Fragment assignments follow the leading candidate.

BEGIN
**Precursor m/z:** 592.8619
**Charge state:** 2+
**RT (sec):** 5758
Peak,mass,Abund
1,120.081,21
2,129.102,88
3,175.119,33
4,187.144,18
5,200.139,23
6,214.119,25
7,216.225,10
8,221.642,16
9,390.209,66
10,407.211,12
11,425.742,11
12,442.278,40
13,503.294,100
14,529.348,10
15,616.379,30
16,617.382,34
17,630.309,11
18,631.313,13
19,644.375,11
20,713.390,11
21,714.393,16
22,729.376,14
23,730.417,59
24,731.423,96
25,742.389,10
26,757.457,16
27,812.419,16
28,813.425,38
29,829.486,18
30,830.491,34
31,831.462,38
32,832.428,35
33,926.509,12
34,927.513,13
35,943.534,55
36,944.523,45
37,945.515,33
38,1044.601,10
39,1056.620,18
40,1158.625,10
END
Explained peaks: 175.119 [y1] | 529.348 [y4] | 644.375 [y5] | 757.457 [y6] | 943.534 [y7] | 1056.620 [y8] | 926.509 [y7-NH3] | 927.513 [y7-NH3 iso1]
First choice: KLWLDQLLR [90%]
Modifications: none
Chemical formula: C56H93N15O13
Calculated mass: 1183.7077 Da
Matched intensity: 14%
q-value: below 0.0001
Protein: [F-actin]-monooxygenase MICAL1 (Mical1, Q8VDP3)
Residues: 955-963
Measured neutral mass: 1183.709 Da
Likely also present: TKGVDEVTIVNILTNR/3 at m/z 591.34, with 390.209 [y3] | 503.294 [y4] | 616.379 [y5] | 630.309 [b6] | 729.376 [b7] | 730.417 [y6] | 829.486 [y7]

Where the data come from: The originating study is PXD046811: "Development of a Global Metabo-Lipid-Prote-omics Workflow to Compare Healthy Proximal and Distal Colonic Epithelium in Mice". The sample is from Mus musculus. Recorded for this sample: genotype: wild type; health: healthy. Proteins were digested with trypsin. The instrument in this experiment was Q Exactive HF-X; ions were fragmented by HCD.